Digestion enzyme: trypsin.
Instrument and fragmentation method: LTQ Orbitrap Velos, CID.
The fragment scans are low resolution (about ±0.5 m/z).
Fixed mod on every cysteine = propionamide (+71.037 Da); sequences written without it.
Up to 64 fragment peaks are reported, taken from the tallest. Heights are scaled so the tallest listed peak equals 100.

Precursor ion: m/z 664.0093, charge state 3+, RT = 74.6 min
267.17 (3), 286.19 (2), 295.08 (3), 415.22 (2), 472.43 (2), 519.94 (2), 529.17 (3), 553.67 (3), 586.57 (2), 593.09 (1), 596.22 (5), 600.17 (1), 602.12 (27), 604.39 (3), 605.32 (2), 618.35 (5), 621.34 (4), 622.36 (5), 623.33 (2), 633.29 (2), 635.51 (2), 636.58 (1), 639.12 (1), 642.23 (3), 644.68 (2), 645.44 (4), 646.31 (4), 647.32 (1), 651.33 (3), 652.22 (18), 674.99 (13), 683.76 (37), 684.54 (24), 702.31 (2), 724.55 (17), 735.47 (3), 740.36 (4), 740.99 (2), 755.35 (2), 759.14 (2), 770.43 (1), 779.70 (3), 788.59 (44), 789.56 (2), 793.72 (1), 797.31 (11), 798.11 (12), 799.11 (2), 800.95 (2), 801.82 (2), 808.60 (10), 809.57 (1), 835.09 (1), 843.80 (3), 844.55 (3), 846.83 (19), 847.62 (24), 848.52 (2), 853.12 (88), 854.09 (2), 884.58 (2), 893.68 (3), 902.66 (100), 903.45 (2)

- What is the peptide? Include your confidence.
  GEVEQVLELTLDMTERK, firm, 99%

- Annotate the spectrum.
  902.66 [y15²⁺], 853.12 [y14²⁺], 788.59 [y13²⁺], 602.12 [y15³⁺], 724.55 [y12²⁺], 674.99 [y11²⁺], 618.35 [y10²⁺], 646.31 [y5-H2O], 642.23 [b6], 267.17 [y4²⁺], 755.35 [b7], 884.58 [b8], 647.32 [y5-H2O isotope]